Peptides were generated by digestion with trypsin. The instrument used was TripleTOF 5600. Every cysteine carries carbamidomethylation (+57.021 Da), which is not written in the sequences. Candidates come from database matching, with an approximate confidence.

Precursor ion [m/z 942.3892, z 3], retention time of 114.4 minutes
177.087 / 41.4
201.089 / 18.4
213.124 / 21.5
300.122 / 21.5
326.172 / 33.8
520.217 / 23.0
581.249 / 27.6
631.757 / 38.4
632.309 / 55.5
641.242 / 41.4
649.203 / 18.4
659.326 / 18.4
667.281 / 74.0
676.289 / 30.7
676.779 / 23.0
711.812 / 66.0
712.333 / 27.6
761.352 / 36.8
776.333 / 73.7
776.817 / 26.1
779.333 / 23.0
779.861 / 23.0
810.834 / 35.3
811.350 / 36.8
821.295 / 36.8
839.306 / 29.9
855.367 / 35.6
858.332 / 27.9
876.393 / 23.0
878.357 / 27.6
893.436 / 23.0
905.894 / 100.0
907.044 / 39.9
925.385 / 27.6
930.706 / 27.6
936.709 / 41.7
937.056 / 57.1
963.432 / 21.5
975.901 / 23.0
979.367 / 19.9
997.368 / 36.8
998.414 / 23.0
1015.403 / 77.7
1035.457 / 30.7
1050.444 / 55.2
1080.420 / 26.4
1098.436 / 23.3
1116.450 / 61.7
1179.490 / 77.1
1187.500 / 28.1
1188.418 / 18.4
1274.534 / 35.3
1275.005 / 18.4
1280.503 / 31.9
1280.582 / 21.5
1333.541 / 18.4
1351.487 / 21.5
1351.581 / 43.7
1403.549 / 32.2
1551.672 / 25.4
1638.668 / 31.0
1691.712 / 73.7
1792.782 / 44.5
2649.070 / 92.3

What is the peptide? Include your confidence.
KGDAM(+15.99)IEDSSETAAESATGTTDTM(+15.99)DTSA (99%)

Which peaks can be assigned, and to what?
177.087 (y2), 201.089 (internal AE), 581.249 (b11-H2O^2), 631.757 (b12-H2O^2), 632.309 (b6), 641.242 (y6), 667.281 (b13-H2O^2), 676.289 (b13^2), 711.812 (b14^2), 761.352 (b7), 776.333 (b15^2), 810.834 (b16-H2O^2), 811.350 (b16-NH3^2), 839.306 (y8-H2O), 855.367 (b17^2), 876.393 (b8), 905.894 (b18^2), 925.385 (b19-H2O^2), 936.709 (parent-NH3^3), 963.432 (b9), 975.901 (b20-H2O^2), 997.368 (y10-H2O), 1015.403 (y10), 1035.457 (b21^2), 1050.444 (b10), 1098.436 (y11-H2O), 1116.450 (y11), 1179.490 (b11), 1187.500 (y12), 1274.534 (b25^2), 1333.541 (b13-H2O), 1351.581 (b13), 1403.549 (y14), 1551.672 (b15), 1638.668 (b16), 1691.712 (b17-H2O), 1792.782 (b18-H2O), 2649.070 (b26)

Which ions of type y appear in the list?
y2, y6, y10, y11, y12 and y14.

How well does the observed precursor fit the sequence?
Calculated m/z: 942.3868; error: +2.5 ppm.

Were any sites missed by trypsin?
Missed after K1; count 1.

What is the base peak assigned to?
m/z 905.894 is assigned as b18^2, that is, the first 18 residues (KGDAMIEDSSETAAESAT), charge 2+.